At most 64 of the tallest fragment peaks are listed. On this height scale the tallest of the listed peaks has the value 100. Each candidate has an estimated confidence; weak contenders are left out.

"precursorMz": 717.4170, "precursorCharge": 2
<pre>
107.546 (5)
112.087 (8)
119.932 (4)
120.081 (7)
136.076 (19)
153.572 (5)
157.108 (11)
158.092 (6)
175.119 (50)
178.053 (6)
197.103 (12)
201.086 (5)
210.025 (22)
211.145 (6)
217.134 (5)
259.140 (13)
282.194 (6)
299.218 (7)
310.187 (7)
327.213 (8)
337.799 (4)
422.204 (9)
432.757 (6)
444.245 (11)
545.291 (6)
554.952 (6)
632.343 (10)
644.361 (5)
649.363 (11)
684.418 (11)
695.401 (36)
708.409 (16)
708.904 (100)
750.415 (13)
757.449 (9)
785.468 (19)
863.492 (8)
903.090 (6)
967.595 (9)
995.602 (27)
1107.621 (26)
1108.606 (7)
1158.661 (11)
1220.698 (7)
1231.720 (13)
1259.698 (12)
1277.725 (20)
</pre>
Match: RGLPFITPLYTR - almost certain
Modified residues: none | Formula: C68H108N18O16 | Precursor mass error: +0.3 ppm | Explained intensity: 75% | Bond coverage: 9 of 11 | Measured neutral mass: 1432.819 Da
Assigned peaks: imm R-NH3 = 112.087; imm F = 120.081; imm Y = 136.076; y(1)-H2O = 157.108; y(1)-NH3 = 158.092; y(1) = 175.119; b(2)-NH3 = 197.103; internal LP = 211.145; y(2)-NH3 = 259.140; a(3) = 299.218; b(3)-NH3 = 310.187; b(3) = 327.213; y(3)-NH3 = 422.204; b(8)-H2O^2 = 432.757; y(5)-NH3 = 632.343; y(5) = 649.363; b(6) = 684.418; parent-H2O^2 = 708.409; parent-NH3^2 = 708.904; y(6) = 750.415; b(7) = 785.468; y(7) = 863.492; b(9) = 995.602; y(9) = 1107.621; b(10) = 1158.661; y(10) = 1220.698; a(11) = 1231.720; b(11) = 1259.698; y(11) = 1277.725

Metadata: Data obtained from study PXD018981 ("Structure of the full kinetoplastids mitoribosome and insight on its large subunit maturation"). Species listed for the study: Leishmania tarentolae and Trypanosoma cruzi cruzi. The protease here was trypsin. The mass spectrometer used for acquisition was Q Exactive.